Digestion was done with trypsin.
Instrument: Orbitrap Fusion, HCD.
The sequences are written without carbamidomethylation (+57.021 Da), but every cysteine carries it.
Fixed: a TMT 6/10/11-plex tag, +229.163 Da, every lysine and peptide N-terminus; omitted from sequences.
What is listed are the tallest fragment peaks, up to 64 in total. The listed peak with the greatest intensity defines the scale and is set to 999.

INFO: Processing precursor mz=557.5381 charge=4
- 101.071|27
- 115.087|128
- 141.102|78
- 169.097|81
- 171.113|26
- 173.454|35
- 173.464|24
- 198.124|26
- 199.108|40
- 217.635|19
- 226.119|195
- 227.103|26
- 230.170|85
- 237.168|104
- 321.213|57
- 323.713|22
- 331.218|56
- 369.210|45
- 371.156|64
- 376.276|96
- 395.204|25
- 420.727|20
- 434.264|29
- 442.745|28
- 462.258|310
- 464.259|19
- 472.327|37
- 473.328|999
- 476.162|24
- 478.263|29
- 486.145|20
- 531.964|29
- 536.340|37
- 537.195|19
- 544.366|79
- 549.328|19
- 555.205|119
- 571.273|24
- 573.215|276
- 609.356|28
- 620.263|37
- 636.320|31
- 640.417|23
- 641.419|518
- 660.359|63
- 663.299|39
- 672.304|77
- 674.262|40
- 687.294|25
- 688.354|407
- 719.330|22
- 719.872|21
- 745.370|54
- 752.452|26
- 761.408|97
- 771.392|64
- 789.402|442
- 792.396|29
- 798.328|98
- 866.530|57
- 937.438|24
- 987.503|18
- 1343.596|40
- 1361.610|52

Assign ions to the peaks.
376.276 = y1, 473.328 = y2, 237.168 = y2++, 544.366 = y3, 641.419 = y4, 321.213 = y4++, 866.530 = y6, 719.872 = y12++, 331.218 = b1, 462.258 = b2, 688.354 = b4, 789.402 = b5, 987.503 = b7, 1361.610 = b11, 752.452 = y5-NH3, 771.392 = b5-H2O, 1343.596 = b11-H2O, 434.264 = a2, 660.359 = a4, 761.408 = a5, 141.102 = int PA-CO, 169.097 = int PA, 171.113 = int TP-CO, 198.124 = int PQ-CO, 199.108 = int TP, 226.119 = int PQ, 227.103 = int PE, 371.156 = int PTGD, 573.215 = int PTGDSD, 101.071 = Q immonium, 230.170 = tag ion

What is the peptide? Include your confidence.
TMPETPTGDSDPQPAPK (0.99)

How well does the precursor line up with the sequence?
Calculation gives m/z 557.5384, hence an error of -0.5 ppm.